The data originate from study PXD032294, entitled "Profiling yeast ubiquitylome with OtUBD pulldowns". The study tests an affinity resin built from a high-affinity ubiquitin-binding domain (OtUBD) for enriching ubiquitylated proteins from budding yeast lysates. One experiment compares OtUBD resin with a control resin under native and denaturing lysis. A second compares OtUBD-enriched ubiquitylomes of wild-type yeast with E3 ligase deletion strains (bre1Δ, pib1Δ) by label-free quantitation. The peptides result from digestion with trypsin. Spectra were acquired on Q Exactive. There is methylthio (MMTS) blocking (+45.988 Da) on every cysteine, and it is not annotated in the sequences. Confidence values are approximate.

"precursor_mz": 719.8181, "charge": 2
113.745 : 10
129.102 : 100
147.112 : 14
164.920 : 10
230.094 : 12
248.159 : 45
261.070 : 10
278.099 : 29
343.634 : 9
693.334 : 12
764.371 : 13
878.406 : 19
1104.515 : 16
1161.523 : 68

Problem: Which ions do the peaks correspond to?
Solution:
y1	147.112
y2	248.159
y7	693.334
y8	764.371
y9	878.406
y11	1104.515
y12	1161.523
b2	278.099
y1-H2O	129.102
b2-NH3	261.070

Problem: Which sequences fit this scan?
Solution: CKGPENAGSTAETK
Estimated confidence: 0.99

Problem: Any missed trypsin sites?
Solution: Missed after K2; count 1.

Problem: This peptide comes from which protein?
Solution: ADP-ribosylation factor guanine nucleotide-exchange factor SEC7 (SEC7, P11075), residues 51 to 64.